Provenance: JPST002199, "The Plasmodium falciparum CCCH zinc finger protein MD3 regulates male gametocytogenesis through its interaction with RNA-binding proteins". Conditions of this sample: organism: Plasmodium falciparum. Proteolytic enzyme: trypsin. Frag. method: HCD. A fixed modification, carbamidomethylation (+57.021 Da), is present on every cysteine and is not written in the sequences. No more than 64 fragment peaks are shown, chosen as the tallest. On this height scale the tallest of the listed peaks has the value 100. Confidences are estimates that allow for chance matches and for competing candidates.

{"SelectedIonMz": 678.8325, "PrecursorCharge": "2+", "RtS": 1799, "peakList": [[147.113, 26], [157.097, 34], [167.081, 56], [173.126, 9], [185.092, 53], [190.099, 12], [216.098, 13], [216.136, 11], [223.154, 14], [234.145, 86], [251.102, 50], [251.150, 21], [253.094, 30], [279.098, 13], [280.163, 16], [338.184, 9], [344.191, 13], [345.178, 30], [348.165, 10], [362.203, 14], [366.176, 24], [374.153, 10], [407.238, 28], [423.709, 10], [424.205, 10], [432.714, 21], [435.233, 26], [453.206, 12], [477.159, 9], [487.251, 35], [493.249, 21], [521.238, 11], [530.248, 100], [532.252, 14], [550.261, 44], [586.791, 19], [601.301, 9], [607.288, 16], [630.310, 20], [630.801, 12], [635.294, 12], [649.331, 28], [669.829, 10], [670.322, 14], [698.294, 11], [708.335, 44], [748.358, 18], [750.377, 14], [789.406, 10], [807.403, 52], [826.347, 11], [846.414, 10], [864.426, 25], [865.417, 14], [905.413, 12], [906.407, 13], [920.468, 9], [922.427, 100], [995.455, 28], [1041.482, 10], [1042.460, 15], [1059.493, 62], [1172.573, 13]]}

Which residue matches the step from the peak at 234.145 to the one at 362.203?
The residue matching the gap of 128.058 is glutamine (Q), residue mass 128.059.

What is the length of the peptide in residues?
Residue count: 12.

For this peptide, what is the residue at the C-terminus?
K (lysine).

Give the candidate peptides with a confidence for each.
  PSLHDVTNMQSK | 99%

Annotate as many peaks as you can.
147.11: y1
157.10: a2
167.08: b2-18
185.09: b2
216.10: int(TN)
216.14: y2-18
223.15: int(LH-28)
234.15: y2
251.15: int(LH)
253.09: int(HD)
280.16: b3-18
338.18: int(SLH)
344.19: y3-18
345.18: y3-17
362.20: y3
366.18: int(LHD)
407.24: a4
423.71: b8-18^2
424.21: b8-17^2
432.71: b8^2
435.23: b4
453.21: y8-17^2
493.25: y4
521.24: y9-18^2
530.25: y9^2
532.25: b5-18
550.26: b5
586.79: y10^2
607.29: y5
630.31: y11^2
649.33: b6
669.83: parent-18^2
670.32: parent-17^2
708.34: y6
750.38: b7
807.40: y7
846.41: b8-18
864.43: b8
905.41: y8-17
922.43: y8
995.46: b9
1041.48: y9-18
1042.46: y9-17
1059.49: y9
1172.57: y10

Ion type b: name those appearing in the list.
b2, b4, b5, b6, b7, b8 and b9.